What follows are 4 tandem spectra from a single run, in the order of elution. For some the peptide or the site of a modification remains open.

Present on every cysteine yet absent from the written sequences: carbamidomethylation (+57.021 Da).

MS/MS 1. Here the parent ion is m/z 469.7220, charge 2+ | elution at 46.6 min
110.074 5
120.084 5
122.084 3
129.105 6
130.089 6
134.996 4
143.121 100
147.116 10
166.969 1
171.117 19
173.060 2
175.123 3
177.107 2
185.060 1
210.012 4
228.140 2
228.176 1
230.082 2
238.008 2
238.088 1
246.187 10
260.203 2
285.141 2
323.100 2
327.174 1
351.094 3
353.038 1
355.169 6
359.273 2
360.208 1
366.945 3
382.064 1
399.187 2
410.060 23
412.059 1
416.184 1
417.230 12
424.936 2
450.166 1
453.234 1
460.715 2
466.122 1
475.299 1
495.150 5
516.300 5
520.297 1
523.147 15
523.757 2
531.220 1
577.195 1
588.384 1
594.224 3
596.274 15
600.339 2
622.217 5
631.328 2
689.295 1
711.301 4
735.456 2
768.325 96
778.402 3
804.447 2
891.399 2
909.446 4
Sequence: (ac)-QHDVNQR
Match confidence: possible, 60%
Also possible: none close
Labelled peaks: 110.074 immonium H; 460.715 parent-18^2; 631.328 y5

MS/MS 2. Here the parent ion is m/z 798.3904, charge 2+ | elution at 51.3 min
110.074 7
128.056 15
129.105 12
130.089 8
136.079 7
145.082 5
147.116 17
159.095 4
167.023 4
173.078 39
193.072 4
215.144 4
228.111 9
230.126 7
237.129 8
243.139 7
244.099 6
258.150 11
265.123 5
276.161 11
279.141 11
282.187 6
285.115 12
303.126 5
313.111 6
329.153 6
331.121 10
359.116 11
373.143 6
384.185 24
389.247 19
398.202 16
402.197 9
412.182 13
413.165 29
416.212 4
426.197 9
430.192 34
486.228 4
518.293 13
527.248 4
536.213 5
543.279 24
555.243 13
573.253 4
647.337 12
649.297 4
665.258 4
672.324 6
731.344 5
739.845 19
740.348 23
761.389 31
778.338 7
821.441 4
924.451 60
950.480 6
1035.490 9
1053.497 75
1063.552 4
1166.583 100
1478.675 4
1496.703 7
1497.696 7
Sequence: (ac)-KVCLEYNEELEK
Match confidence: possible, 55%
Also possible: none close
Labelled peaks: 136.079 immonium Y; 527.248 y8^2; 647.337 y5

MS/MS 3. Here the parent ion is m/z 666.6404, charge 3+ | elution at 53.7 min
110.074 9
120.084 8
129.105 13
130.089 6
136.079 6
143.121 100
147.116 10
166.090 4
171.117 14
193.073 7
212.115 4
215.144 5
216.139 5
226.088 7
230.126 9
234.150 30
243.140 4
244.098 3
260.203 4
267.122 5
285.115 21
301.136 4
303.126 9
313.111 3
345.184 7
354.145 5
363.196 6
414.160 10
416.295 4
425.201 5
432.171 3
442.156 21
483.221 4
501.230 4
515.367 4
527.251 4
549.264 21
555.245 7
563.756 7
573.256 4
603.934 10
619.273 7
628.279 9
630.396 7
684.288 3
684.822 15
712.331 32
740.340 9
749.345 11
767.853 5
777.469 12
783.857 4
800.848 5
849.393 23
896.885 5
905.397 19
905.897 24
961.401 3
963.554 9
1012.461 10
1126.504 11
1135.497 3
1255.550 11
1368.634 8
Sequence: (ac)-KGICELENYHYGEESK
Match confidence: possible, 60%
Also possible: none close
Labelled peaks: 110.074 immonium H; 216.139 y2-18; 905.397 y15-18^2; 905.897 y15-17^2

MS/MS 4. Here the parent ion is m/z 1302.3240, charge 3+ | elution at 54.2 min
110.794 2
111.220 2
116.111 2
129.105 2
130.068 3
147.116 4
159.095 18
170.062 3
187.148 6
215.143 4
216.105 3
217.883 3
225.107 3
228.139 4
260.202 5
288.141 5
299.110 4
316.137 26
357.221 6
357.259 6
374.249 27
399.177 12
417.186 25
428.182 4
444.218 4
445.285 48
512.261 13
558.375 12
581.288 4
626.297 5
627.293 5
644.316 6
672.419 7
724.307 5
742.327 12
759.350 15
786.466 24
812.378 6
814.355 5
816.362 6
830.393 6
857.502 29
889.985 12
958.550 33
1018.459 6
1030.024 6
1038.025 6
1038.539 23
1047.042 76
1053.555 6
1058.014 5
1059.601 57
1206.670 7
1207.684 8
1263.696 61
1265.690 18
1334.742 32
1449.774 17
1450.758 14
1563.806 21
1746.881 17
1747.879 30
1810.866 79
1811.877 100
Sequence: GNAERHFMQVTAVKEISTGKRDNEFSNSGRSIPLK via the M+1 peak
Match confidence: unlikely, 30%
Also possible: GNAERHFMQ(deam)VTAVKEISTGKRDNEFSNSGRSIPLK, unlikely, 15%; GNAERHFMQVTAVKEISTGKRDN(deam)EFSNSGRSIPLK, unlikely, 5%
Labelled peaks for the first candidate: 627.293 b11-18^2; 812.378 b7; 1038.025 y19-18^2; 1038.539 y19-17^2; 1047.042 y19^2; 1563.806 y14

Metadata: The sample under study is from Homo sapiens. Fragmentation: HCD.